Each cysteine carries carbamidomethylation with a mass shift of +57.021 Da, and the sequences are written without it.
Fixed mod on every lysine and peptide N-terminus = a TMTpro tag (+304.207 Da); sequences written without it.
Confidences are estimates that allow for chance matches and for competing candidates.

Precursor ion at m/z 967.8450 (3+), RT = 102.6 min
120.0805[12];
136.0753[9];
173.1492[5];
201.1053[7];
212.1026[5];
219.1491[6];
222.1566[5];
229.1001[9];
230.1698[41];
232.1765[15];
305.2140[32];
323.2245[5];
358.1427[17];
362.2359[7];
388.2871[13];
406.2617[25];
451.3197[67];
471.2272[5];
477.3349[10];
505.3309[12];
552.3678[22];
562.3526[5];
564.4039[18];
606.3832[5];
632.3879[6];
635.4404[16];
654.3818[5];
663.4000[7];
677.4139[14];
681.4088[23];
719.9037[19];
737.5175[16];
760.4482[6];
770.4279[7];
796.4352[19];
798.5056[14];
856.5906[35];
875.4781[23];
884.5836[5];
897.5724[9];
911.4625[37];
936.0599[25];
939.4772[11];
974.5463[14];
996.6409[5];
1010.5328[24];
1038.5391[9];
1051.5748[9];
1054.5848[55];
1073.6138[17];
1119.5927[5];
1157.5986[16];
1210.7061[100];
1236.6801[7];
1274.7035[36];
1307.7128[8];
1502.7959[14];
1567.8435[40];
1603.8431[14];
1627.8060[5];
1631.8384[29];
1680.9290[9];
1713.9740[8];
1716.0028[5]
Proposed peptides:
  KFM[Oxidation]QDPMEIFVDDETK | very high, 99%
Modified residues: oxidation on M3
Molecular formula: C111[13C]21H208N22[15N]6O39S2
Calculated mass: 2900.5122 Da
Matched intensity: 54%
Cleavages seen: 12 of 15
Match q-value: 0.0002
Protein: Spliceosome RNA helicase Ddx39b (Ddx39b, Q9Z1N5)
Organism: Mus musculus
Observed mass: 2900.513 Da
Order not shown by the fragments: M3-D5, P6-M7
Fragment assignments: 1210.71 -> b5-CH4SO, 451.32 -> y1, 1567.84 -> b8-CH4SO, 911.46 -> y5, 1274.70 -> b5, 856.59 -> a2, 305.21 -> intact tag, 1631.84 -> b8, 1010.53 -> y6, 681.41 -> y3, 552.37 -> y2, 796.44 -> y4, 358.14 -> internal-PME, 737.52 -> b1, 1157.60 -> y7, 1502.80 -> b7, 1603.84 -> a8, 120.08 -> imm. F, 1680.93 -> b9-CH4SO, 663.40 -> y3-H2O, 884.58 -> b2, 1627.81 -> y11, 471.23 -> internal-PMEI

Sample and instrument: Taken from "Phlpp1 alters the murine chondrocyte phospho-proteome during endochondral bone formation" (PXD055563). Sample species: Mus musculus. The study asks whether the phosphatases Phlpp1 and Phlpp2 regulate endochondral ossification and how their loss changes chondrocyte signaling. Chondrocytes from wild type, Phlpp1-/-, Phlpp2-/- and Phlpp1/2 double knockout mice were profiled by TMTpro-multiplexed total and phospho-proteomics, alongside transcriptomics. Sample conditions: material: chondrocytes; extract: total protein (unenriched); fraction: 05. Peptides were generated by digestion with trypsin. The data come from Orbitrap Fusion Lumos.